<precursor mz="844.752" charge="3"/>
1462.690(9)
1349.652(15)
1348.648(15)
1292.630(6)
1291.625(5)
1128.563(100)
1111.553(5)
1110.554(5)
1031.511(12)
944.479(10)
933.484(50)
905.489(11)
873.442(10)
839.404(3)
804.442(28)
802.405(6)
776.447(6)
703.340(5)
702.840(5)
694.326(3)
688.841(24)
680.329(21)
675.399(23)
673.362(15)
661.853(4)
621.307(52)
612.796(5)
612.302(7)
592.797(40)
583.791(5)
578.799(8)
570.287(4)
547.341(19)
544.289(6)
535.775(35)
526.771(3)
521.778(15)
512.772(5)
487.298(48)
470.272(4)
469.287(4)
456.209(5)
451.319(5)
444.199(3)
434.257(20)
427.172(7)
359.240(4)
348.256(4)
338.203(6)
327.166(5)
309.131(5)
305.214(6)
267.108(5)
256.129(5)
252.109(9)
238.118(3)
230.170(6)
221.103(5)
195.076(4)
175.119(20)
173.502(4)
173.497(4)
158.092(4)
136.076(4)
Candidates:
  (+304.21)-ELQEEHNGYPSAAEADQALR (99%)
Modifications: a TMTpro tag on the N-terminus
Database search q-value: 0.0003
Source protein: phosphatidylinositol-3,5-bisphosphate 3-phosphatase (Mtmr1, A0A8I5Y1D5)
Measured neutral mass: 2531.234 Da
Fragment ions:
175.119 y1
359.240 y3
487.298 y4
673.362 y6
802.405 y7
873.442 y8
944.479 y9
1031.511 y10
1128.563 y11
1291.625 y12
1348.648 y13
1462.690 y14
434.257 b1
547.341 b2
675.399 b3
804.442 b4
933.484 b5
535.775 b6++
592.797 b7++
621.307 b8++
702.840 b9++
158.092 y1-NH3
469.287 y4-H2O
470.272 y4-NH3
1110.554 y11-H2O
526.771 b6-H2O++
583.791 b7-H2O++
612.302 b8-H2O++
612.796 b8-NH3++
694.326 b9-NH3++
776.447 a4
905.489 a5
238.118 internal PSA-H2O
252.109 internal HN
256.129 internal PSA
267.108 internal EH
309.131 internal HNG
327.166 internal PSAA
456.209 internal PSAAE
136.076 Imm-Y
305.214 cleaved tag
703.340 b9++ 13C
1111.553 y11-H2O 13C
1292.630 y12 13C
1349.652 y13 13C

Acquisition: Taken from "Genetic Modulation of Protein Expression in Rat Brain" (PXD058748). Organism(s): Rattus norvegicus. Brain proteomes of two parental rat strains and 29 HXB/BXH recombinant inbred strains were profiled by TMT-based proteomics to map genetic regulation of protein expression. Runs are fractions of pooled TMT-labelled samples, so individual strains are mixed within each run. Experimental condition: material: whole brain. Proteins were digested with trypsin. Spectra were acquired by HCD fragmentation; the instrument was Orbitrap Fusion.